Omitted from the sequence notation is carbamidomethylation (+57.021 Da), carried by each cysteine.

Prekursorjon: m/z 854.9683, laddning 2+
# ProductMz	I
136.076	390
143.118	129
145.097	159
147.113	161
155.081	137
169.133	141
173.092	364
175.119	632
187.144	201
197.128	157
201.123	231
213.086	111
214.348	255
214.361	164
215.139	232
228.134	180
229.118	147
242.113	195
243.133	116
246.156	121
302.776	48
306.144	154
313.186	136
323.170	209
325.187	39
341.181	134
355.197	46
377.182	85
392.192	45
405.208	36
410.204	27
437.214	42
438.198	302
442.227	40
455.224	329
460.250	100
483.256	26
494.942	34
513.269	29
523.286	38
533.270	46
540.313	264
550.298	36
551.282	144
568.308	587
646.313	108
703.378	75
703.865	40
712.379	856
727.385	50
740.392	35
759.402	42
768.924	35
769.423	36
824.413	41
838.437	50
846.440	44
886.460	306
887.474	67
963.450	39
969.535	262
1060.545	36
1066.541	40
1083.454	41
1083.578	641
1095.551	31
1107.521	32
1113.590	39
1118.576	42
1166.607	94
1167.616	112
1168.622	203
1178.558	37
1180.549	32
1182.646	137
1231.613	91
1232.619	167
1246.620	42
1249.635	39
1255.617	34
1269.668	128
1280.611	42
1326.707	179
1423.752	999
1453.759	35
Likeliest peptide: TAIPGSVNIPLGEVADR
Confidence: very high
Precursor error: +3.8 ppm
Bonds covered: 11 of 16
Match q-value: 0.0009
Measured neutral mass: 1707.922 Da
Residues whose order the peaks leave open: T1-A2, I9-P10, G12-E13, V14-D16
Ion assignments: 1423.752 y14; 712.379 y14^2+; 1083.578 y10; 175.119 y1; 568.308 internal PGSVNI; 173.092 b2; 455.224 internal PGSVN; 969.535 y9; 201.123 internal EV-CO; 242.113 internal PGS; 228.134 internal NI; 1326.707 y13; 145.097 a2; 229.118 internal EV; 155.081 b2-H2O; 1182.646 y11; 341.181 internal PGSV; 1269.668 y12; 646.313 y6; 460.250 y4; 703.378 y14-H2O^2+; 838.437 y8-H2O; 355.197 internal IPGS; 759.402 y7; 703.865 y14-NH3^2+; 1066.541 y10-NH3; 325.187 internal NIP; 769.423 y15^2+ 13C; 740.392 b8; 768.924 y15^2+

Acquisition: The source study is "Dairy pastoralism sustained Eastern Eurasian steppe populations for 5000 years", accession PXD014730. Sample details: organism: Homo sapiens (ancient); material: dental calculus; extract: demineralized, SP3 protein extraction. Peptides were produced with trypsin as the protease. Tandem mass spectra were obtained on Q Exactive.